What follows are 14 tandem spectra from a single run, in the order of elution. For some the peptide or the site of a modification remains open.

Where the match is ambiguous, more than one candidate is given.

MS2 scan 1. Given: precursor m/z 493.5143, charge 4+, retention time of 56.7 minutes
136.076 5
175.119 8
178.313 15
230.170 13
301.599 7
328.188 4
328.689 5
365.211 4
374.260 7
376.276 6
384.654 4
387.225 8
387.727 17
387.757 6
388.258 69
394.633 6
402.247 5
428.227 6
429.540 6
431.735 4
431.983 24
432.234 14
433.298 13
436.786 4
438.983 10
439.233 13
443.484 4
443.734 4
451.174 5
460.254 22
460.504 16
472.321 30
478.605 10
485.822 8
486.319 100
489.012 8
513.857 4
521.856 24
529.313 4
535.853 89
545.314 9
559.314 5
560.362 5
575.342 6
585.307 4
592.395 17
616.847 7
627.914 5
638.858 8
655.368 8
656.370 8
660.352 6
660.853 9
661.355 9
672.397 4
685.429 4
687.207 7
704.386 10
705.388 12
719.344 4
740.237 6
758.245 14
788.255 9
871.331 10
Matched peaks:
| m/z | ion |
|---|---|
| 486.319 | b5++ |
| 535.853 | b6++ |
| 388.258 | b3++ |
| 592.395 | b7++ |
| 230.170 | cleaved tag |
| 788.255 | y7 |
| 489.012 | p-H2O++++ |
| 627.914 | b8++ |
| 436.786 | b4++ |
Best hit: (+229.16)-TSK(+229.16)PVVIADC(+57.02)GQIS with a calcium ion in place of two protons (+37.947 Da) (unlocalised)
Estimated confidence: good, 90%

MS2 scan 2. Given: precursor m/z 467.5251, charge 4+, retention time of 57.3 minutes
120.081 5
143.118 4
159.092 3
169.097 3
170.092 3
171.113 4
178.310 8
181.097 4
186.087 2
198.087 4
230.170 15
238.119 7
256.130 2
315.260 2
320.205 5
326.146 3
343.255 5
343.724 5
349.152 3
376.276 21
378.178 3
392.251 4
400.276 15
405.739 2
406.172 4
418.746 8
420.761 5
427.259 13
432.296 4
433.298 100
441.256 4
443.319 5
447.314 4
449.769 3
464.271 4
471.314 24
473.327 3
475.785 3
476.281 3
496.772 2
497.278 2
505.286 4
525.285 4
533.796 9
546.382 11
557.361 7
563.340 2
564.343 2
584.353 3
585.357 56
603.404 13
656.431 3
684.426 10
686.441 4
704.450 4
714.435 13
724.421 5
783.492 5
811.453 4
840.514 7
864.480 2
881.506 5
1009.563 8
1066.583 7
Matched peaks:
| m/z | ion |
|---|---|
| 433.298 | y2 |
| 585.357 | b4 |
| 471.314 | b3 |
| 376.276 | y1 |
| 230.170 | cleaved tag |
| 400.276 | b2 |
| 603.404 | y4 |
| 546.382 | y3 |
| 684.426 | b5 |
| 1009.563 | b9 |
| 840.514 | y7-H2O |
| 238.119 | GPT-H2O internal |
| 557.361 | a4 |
| 1066.583 | b10 |
| 881.506 | b8 |
| 343.255 | b1 |
| 783.492 | y6-H2O |
| 420.761 | y7-H2O++ |
| 724.421 | b6-NH3 |
| 443.319 | a3 |
| 343.724 | y5-H2O++ |
| 143.118 | GL-CO internal |
| 198.087 | GS(-18.01)A internal |
| 704.450 | y5 |
| 686.441 | y5-H2O |
| 171.113 | GL internal |
| 392.251 | y6-H2O++ |
| 326.146 | GS(-18.01)AQ internal |
| 656.431 | a5 |
| 186.087 | AN internal |
| 864.480 | b8-NH3 |
| 315.260 | a1 |
| 256.130 | GPT internal |
Best hit: (+229.16)-LGANVGS(-18.01)AQGPTGLGK(+229.16)
Estimated confidence: good, 85%
Mods: a TMT 6/10/11-plex tag on the N-terminus, dehydration on S7 and a TMT 6/10/11-plex tag on K16 | Calculated monoisotopic mass: 1866.0729 Da | Mass error: -0.9 ppm | Residues whose order the peaks leave open: G6-A8

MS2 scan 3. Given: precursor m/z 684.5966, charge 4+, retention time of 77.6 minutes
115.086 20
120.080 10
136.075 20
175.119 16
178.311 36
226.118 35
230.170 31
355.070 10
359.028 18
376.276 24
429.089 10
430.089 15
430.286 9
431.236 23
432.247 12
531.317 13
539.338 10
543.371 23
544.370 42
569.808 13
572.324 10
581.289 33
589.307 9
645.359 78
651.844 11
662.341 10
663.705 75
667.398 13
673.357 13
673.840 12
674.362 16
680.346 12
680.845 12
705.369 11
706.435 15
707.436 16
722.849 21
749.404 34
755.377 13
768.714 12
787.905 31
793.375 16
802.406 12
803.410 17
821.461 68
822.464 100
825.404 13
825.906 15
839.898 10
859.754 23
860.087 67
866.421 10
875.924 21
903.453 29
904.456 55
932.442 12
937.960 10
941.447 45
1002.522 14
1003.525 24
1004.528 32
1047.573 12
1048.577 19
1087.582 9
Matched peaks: nothing assigned
Best hit: unknown

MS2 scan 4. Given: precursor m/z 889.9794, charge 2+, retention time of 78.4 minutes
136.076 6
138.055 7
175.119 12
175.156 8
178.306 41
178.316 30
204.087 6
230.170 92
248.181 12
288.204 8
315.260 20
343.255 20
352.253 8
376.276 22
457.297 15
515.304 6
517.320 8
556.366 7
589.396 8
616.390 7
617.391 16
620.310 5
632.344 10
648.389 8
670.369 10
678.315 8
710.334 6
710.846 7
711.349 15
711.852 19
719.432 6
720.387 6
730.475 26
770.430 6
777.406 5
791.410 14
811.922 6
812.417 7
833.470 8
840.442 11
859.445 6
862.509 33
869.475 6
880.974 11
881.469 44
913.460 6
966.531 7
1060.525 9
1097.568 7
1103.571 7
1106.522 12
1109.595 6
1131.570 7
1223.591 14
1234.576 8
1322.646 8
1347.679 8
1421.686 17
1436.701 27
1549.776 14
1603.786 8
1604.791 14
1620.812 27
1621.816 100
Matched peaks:
| m/z | ion |
|---|---|
| 230.170 | cleaved tag |
| 881.469 | p-NH3++ |
| 1436.701 | y11 |
| 376.276 | y1 |
| 315.260 | a1 |
| 343.255 | b1 |
| 457.297 | b2 |
| 1223.591 | y9 |
| 880.974 | p-H2O++ |
| 1060.525 | y8 |
| 648.389 | y5 |
| 1322.646 | y10 |
| 1131.570 | b7 |
| 556.366 | b3 |
| 1103.571 | a7 |
| 719.432 | b4 |
| 136.076 | Y immonium |
| 913.460 | y7 |
| 710.334 | y11-NH3++ |
Best hit: (+229.16)-INVYFNEASGGK(+229.16) + a sodium ion in place of a proton (+21.982 Da) (site open)
Estimated confidence: good, 90%

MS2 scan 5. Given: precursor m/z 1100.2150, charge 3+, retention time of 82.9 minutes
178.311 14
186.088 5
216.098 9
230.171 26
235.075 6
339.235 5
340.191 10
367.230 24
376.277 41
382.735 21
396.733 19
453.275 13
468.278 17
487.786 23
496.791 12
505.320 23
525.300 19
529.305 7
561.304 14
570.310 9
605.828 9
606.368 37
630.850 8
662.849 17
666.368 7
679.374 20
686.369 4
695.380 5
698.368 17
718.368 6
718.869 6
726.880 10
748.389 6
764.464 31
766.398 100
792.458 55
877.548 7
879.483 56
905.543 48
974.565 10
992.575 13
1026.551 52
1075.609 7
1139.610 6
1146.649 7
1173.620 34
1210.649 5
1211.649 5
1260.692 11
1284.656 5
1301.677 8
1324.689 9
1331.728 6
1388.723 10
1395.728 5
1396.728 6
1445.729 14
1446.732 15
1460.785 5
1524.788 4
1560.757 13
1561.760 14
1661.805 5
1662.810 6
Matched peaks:
| m/z | ion |
|---|---|
| 766.398 | y4 |
| 879.483 | y5 |
| 792.458 | b6 |
| 1026.551 | y6 |
| 905.543 | b7 |
| 376.277 | y1 |
| 606.368 | y3 |
| 1173.620 | y7 |
| 764.464 | a6 |
| 230.171 | cleaved tag |
| 367.230 | b1 |
| 505.320 | y2 |
| 487.786 | b8-H2O++ |
| 679.374 | b5 |
| 396.733 | b6++ |
| 525.300 | b3 |
| 698.368 | b12++ |
| 468.278 | b2 |
| 662.849 | b11++ |
| 1446.732 | y10 isotope |
| 1561.760 | y11 isotope |
| 561.304 | b9-H2O++ |
| 1445.729 | y10 |
| 453.275 | b7++ |
| 1560.757 | y11 |
| 992.575 | b8 |
| 496.791 | b8++ |
| 1260.692 | b11-CH4SO |
| 340.191 | b5++ |
| 726.880 | b13++ |
| 1388.723 | y9 |
| 974.565 | b8-H2O |
| 605.828 | b10++ |
| 570.310 | b9++ |
| 1324.689 | b11 |
| 216.098 | NT internal |
| 1301.677 | y8 |
| 1146.649 | b10-CH4SO |
| 1075.609 | b9-CH4SO |
| 877.548 | a7 |
| 1331.728 | b12-CH4SO |
| 718.869 | b13-NH3++ isotope |
| 1139.610 | b9 |
| 748.389 | y4-H2O |
| 1662.810 | y12 isotope |
| 1396.728 | b12 isotope |
| 718.368 | b13-NH3++ |
| 235.075 | SM(+15.99) internal |
| 186.088 | AN internal |
| 1211.649 | b10 isotope |
| 339.235 | a1 |
| 1661.805 | y12 |
| 1284.656 | y8-NH3 |
| 1395.728 | b12 |
| 1210.649 | b10 |
Best hit: (+229.16)-HTGPGILSM(+15.99)ANAGANTN(+0.98)GSQFFIC(+57.02)TEK(+229.16)
Estimated confidence: good, 90%
Mods: a TMT 6/10/11-plex tag on the N-terminus, oxidation on M9, deamidation on N17, carbamidomethylation on C24 and a TMT 6/10/11-plex tag on K27 | Calculated monoisotopic mass: 3297.6164 Da | Mass error: +2.1 ppm | Residues whose order the peaks leave open: P4-G5, A14-N15

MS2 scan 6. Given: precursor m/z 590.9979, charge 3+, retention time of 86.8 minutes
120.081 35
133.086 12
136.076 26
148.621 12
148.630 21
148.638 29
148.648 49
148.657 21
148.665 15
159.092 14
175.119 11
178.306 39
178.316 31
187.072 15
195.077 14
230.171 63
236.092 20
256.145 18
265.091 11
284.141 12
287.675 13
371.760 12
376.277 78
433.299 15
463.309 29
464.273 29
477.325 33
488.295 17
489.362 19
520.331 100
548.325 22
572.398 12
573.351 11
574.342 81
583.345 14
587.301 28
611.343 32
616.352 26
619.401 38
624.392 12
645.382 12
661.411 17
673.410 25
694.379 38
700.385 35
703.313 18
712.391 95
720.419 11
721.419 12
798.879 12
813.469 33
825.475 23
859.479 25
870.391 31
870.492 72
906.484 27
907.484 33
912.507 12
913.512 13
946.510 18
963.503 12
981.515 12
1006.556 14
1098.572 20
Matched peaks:
| m/z | ion |
|---|---|
| 712.391 | b4 |
| 574.342 | y3 |
| 376.277 | y1 |
| 230.171 | cleaved tag |
| 694.379 | b4-H2O |
| 120.081 | F immonium |
| 477.325 | y2 |
| 611.343 | b3 |
| 464.273 | b2 |
| 673.410 | y4 |
| 859.479 | y6 |
| 825.475 | b5 |
| 1098.572 | b8 |
| 946.510 | y7 |
| 583.345 | a3 |
| 287.675 | y3++ |
| 913.512 | b6 isotope |
| 912.507 | b6 |
Best hit: (+229.16)-SFFTISGEVD(-18.01)TK(+229.16)
Estimated confidence: good, 90%
Mods: a TMT 6/10/11-plex tag on the N-terminus, dehydration on D10 and a TMT 6/10/11-plex tag on K12 | Calculated monoisotopic mass: 1769.9605 Da | Mass error: +6.4 ppm | Residues whose order the peaks leave open: S1-F2, G7-E8

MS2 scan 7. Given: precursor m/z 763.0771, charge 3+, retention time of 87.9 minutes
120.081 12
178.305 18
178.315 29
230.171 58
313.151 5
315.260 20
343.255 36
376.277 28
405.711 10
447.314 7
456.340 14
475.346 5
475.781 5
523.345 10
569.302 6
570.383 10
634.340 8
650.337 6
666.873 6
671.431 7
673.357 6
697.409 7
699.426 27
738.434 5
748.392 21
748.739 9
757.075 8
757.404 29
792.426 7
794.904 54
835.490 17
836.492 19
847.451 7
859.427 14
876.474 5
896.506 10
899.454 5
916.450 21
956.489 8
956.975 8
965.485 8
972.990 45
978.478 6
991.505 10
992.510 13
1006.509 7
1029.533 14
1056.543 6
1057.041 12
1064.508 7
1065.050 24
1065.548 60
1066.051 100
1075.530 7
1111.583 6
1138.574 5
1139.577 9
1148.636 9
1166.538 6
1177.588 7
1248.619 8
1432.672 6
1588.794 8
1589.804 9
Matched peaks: nothing assigned
Best hit: not identified

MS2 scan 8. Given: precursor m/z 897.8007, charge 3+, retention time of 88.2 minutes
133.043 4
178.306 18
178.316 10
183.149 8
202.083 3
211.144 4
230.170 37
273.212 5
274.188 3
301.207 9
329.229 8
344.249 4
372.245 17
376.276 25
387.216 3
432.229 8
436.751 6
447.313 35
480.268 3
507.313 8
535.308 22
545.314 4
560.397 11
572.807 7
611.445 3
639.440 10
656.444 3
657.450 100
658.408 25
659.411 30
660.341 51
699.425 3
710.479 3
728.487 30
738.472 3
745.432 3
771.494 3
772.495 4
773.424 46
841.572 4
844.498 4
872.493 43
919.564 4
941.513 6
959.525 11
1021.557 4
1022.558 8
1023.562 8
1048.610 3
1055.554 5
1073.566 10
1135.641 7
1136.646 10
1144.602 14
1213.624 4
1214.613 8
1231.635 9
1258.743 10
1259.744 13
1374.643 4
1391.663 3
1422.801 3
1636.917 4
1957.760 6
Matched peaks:
| m/z | ion |
|---|---|
| 657.450 | y4 |
| 660.341 | b4 |
| 773.424 | b5 |
| 872.493 | b6 |
| 230.170 | cleaved tag |
| 447.313 | y2 |
| 728.487 | y5 |
| 376.276 | y1 |
| 1144.602 | b9 |
| 560.397 | y3 |
| 959.525 | b7 |
| 1073.566 | b8 |
| 639.440 | y4-H2O |
| 1231.635 | b10 |
| 329.229 | y4++ |
| 432.229 | b2 |
| 183.149 | PL-CO internal |
| 1214.613 | b10-NH3 |
| 941.513 | b7-H2O |
| 1055.554 | b8-H2O |
| 841.572 | y6 |
| 844.498 | a6 |
| 545.314 | b3 |
| 1213.624 | b10-H2O |
| 211.144 | PL internal |
| 133.043 | C(cam) immonium |
| 1374.643 | b11-NH3 |
| 745.432 | a5 |
| 1391.663 | b11 |
| 202.083 | SN internal |
Best hit: (+229.16)-SDLDIVSNASC(+57.02)TTN(-17.03)C(+57.02)LAPLAK(+229.16)
Estimated confidence: fair, 70%

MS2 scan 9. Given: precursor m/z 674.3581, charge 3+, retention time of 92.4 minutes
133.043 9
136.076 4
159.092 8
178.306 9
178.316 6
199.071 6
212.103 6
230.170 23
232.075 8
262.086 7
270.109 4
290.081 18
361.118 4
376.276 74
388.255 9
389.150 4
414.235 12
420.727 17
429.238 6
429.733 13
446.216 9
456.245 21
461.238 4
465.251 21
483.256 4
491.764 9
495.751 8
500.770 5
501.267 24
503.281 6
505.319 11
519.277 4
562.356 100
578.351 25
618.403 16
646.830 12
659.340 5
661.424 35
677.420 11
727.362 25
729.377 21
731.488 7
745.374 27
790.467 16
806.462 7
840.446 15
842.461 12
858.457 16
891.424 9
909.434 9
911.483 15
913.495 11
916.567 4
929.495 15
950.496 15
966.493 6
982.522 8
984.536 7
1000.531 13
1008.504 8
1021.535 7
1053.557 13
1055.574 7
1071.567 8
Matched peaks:
| m/z | ion |
|---|---|
| 562.356 | y2 |
| 376.276 | y1 |
| 661.424 | y3 |
| 745.374 | b4 |
| 727.362 | b4-H2O |
| 501.267 | b2-H2O |
| 230.170 | cleaved tag |
| 290.081 | C(+57.02)E internal |
| 790.467 | y4 |
| 858.457 | b5 |
| 950.496 | y5 |
| 929.495 | b6 |
| 840.446 | b5-H2O |
| 911.483 | b6-H2O |
| 1053.557 | b8-H2O |
| 1000.531 | b7 |
| 133.043 | C(cam) immonium |
| 982.522 | b7-H2O |
| 159.092 | W immonium |
| 232.075 | AC(+57.02) internal |
| 1071.567 | b8 |
| 1021.535 | y6 |
| 262.086 | C(+57.02)E-CO internal |
| 389.150 | C(+57.02)EV internal |
| 519.277 | b2 |
| 361.118 | AC(+57.02)E internal |
Best hit: (+229.16)-W(+15.99)SPELAAAC(+57.02)EVWK(+229.16)
Estimated confidence: fair, 75%

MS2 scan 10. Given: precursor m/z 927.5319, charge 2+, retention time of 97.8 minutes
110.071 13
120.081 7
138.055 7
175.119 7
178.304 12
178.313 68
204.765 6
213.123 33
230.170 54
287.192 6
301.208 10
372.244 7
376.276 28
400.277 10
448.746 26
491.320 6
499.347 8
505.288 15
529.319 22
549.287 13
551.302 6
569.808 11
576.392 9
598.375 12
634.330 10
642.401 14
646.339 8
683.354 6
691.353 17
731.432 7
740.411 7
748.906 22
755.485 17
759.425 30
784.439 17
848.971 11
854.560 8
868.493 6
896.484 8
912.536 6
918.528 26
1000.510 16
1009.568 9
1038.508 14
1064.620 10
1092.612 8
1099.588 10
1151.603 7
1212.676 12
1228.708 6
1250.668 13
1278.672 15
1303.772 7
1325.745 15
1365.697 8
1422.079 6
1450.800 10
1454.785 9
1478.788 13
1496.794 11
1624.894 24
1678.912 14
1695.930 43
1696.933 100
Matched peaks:
| m/z | ion |
|---|---|
| 230.170 | cleaved tag |
| 376.276 | y1 |
| 918.528 | p-H2O++ |
| 529.319 | b3 |
| 784.439 | y12++ |
| 755.485 | b5 |
| 1000.510 | y7 |
| 1278.672 | b10 |
| 1325.745 | y10 |
| 642.401 | b4 |
| 1478.788 | b12 |
| 1212.676 | y9 |
| 1099.588 | y8 |
| 1450.800 | a12 |
| 1064.620 | a8 |
| 400.277 | b2 |
| 1454.785 | y11 |
| 576.392 | y3 |
| 854.560 | b6 |
| 1365.697 | b11 |
| 1092.612 | b8 |
| 287.192 | b1 |
Best hit: (+229.16)-GLELLVSEGESIK(+229.16) with a sodium ion in place of a proton (+21.982 Da) (unlocalised)
Estimated confidence: good, 90%

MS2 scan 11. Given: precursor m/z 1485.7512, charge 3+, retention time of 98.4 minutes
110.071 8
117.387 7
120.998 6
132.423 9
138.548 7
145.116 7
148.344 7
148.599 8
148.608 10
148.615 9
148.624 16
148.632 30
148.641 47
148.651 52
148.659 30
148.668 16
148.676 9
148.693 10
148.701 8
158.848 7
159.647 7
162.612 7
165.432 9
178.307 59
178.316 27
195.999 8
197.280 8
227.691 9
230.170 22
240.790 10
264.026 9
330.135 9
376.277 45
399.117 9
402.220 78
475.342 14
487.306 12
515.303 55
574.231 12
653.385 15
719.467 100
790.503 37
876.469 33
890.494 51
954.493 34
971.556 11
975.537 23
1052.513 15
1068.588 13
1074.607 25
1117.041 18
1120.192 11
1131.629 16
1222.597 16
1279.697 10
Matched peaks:
| m/z | ion |
|---|---|
| 719.467 | y4 |
| 402.220 | b2 |
| 515.303 | b3 |
| 376.277 | y1 |
| 790.503 | y5 |
| 876.469 | b6 |
| 1074.607 | b8 |
| 975.537 | b7 |
| 230.170 | cleaved tag |
| 1117.041 | b19++ |
| 1131.629 | b9 |
| 1052.513 | b18++ |
| 475.342 | y2 |
| 487.306 | a3 |
| 110.071 | H immonium |
Best hit: (+229.16)-GDIPTYVVGVNADAYSHDEPIISNASC(+57.02)TTNC(+57.02)LAPFVK(+229.16) at M+1
Estimated confidence: fair, 75%
Runners-up: (+229.16)-GDIPTYVVGVNADAYSHDEPIISNASC(+57.02)TTN(+0.98)C(+57.02)LAPFVK(+229.16) (speculative, 15%)
A deamidated peptide is hard to tell from a heavier isotope of the unmodified one.

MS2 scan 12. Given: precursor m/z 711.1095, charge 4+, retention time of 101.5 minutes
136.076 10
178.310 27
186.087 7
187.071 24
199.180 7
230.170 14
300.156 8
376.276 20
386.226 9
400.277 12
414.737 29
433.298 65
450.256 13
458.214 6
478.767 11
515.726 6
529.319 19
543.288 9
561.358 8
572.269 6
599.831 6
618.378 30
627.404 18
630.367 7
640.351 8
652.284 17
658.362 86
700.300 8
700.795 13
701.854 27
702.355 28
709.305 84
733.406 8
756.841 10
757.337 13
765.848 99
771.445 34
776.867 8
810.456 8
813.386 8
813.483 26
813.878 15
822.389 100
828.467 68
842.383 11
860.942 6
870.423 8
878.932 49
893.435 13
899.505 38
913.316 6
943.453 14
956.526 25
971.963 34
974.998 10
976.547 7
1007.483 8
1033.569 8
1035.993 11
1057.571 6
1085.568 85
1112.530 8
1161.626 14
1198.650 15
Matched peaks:
| m/z | ion |
|---|---|
| 822.389 | y12++ |
| 765.848 | y11++ |
| 658.362 | b4 |
| 1085.568 | b9 |
| 709.305 | y10++ |
| 828.467 | b6 |
| 433.298 | y2 |
| 878.932 | y13++ |
| 899.505 | b7 |
| 771.445 | b5 |
| 971.963 | y15++ |
| 618.378 | y4 |
| 956.526 | b8 |
| 187.071 | GE internal |
| 376.276 | y1 |
| 529.319 | b3 |
| 652.284 | y9++ |
| 813.878 | y12-NH3++ |
| 1198.650 | b10 |
| 230.170 | cleaved tag |
| 943.453 | y14++ |
| 893.435 | y6 |
| 757.337 | y11-NH3++ |
| 700.795 | y10-NH3++ |
| 400.277 | b2 |
| 1035.993 | y17++ |
| 756.841 | y11-H2O++ |
| 561.358 | y3 |
| 300.156 | ELG internal |
| 733.406 | y5 |
| 700.300 | y10-H2O++ |
| 813.386 | y12-H2O++ |
| 810.456 | b6-H2O |
| 1007.483 | y16++ |
| 640.351 | b4-H2O |
| 870.423 | y13-NH3++ |
| 630.367 | a4 |
| 186.087 | GQ internal |
| 572.269 | y8++ |
| 1057.571 | a9 |
| 515.726 | y7++ |
Best hit: (+229.16)-AVEELGAGEILLNC(+57.02)IDC(+57.02)DGQGK(+229.16), carrying a sodium ion in place of a proton (+21.982 Da) at an undetermined site
Estimated confidence: good, 90%

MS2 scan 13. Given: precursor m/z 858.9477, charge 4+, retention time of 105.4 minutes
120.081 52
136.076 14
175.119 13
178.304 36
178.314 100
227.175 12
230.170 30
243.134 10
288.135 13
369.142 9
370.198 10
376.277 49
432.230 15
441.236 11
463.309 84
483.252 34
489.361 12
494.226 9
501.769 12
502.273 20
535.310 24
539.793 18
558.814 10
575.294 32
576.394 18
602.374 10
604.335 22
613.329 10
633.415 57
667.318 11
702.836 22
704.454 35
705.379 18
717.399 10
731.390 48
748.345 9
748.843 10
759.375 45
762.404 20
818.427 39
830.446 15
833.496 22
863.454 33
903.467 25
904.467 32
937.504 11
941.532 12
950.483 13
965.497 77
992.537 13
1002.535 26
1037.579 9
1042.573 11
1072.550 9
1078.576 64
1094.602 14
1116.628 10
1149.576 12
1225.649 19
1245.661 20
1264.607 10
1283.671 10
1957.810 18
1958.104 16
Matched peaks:
| m/z | ion |
|---|---|
| 463.309 | y2 |
| 633.415 | y4 |
| 120.081 | F immonium |
| 376.277 | y1 |
| 704.454 | y5 |
| 863.454 | b6 |
| 230.170 | cleaved tag |
| 604.335 | b3 |
| 833.496 | y6 |
| 762.404 | b5 |
| 705.379 | b4 |
| 576.394 | y3 |
| 1094.602 | y9 |
| 950.483 | b7 |
| 1149.576 | b9 |
| 1264.607 | b10 |
| 1037.579 | y8 |
Best hit: (+229.16)-NM(+15.99)ITGTSQADC(+57.02)AVLIIDSTTGGFEAGISK(+229.16) at M+1
Estimated confidence: firm, 99%
Mods: a TMT 6/10/11-plex tag on the N-terminus, oxidation on M2, carbamidomethylation on C11 and a TMT 6/10/11-plex tag on K29 | Calculated monoisotopic mass: 3430.7366 Da | Residues whose order the peaks leave open: N1-I3, Q8-A9, C11-T20, G22-F23

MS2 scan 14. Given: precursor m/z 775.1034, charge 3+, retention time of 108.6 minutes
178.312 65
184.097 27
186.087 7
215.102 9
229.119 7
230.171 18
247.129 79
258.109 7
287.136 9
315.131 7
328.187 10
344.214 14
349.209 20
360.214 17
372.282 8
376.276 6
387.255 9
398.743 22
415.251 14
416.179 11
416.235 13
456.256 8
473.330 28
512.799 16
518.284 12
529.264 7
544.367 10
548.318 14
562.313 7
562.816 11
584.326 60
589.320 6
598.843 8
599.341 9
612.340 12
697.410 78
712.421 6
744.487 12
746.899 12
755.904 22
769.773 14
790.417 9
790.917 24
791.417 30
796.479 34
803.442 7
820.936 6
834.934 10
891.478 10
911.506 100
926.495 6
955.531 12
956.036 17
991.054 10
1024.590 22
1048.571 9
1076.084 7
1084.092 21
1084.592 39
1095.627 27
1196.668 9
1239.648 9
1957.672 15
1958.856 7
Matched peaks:
| m/z | ion |
|---|---|
| 473.330 | y2 |
| 230.171 | cleaved tag |
| 415.251 | b2 |
| 344.214 | b1 |
| 744.487 | y5 |
| 544.367 | y3 |
| 599.341 | b4 |
| 387.255 | a2 |
| 562.313 | y8++ |
| 712.421 | b5 |
| 376.276 | y1 |
Best hit: (+229.16)-NAPSIIFIDEIDSIAPK(+229.16), carrying a sodium ion in place of a proton (+21.982 Da) at an undetermined site
Estimated confidence: tentative, 40%

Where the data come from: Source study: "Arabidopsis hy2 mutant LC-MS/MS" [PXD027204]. Source organism: Arabidopsis thaliana. Sample details: strain: Col-4; material: seedlings; genotype: wild type; medium: half-strength Murashige and Skoog, 1% sucrose, agar; fraction: 5. The peptides come from proteins digested with trypsin. Mass spectrometer Orbitrap Fusion Lumos, fragmentation HCD.